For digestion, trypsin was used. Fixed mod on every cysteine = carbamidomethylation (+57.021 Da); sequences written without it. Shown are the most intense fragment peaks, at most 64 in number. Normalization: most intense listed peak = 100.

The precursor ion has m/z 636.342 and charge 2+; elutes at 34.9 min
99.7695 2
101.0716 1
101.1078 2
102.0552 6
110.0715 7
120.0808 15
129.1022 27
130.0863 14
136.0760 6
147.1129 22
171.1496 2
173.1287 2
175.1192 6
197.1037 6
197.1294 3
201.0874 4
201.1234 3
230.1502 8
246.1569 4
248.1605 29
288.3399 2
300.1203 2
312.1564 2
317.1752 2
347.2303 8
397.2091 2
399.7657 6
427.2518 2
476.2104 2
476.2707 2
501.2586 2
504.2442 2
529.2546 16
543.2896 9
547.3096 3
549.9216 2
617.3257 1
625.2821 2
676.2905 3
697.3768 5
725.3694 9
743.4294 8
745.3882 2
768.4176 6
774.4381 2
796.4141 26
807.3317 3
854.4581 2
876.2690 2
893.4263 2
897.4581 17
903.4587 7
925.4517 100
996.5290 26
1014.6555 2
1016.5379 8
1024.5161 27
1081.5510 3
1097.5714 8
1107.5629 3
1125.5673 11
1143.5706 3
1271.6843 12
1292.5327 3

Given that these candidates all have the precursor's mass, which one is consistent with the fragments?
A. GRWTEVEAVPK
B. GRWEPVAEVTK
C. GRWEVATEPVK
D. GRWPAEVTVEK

(B)

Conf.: near certain, 99%
Identified fragments: imm(K) = 101.1078; imm(E) = 102.0552; y(1)-H2O = 129.1022; y(1)-NH3 = 130.0863; y(1) = 147.1129; int. VT-CO = 173.1287; b(2)-NH3 = 197.1037; int. PV = 197.1294; int. AE = 201.0874; int. VT = 201.1234; y(2)-H2O = 230.1502; y(2) = 248.1605; y(3) = 347.2303; int. EPVA = 397.2091; y(4) = 476.2707; a(4) = 501.2586; b(9)-NH3++ = 504.2442; b(4) = 529.2546; y(5) = 547.3096; a(6) = 697.3768; b(6) = 725.3694; y(7) = 743.4294; a(7) = 768.4176; b(7) = 796.4141; y(8)-H2O = 854.4581; a(8) = 897.4581; b(8) = 925.4517; a(9) = 996.5290; b(9) = 1024.5161; a(10) = 1097.5714; b(10)-H2O = 1107.5629; b(10) = 1125.5673
Likely interfering peptide: QQLSAQLEEAR (2+, m/z 636.83): y(1) = 175.1192; y(2) = 246.1569; y(5) = 617.3257; y(6) = 745.3882; y(8) = 903.4587; y(9) = 1016.5379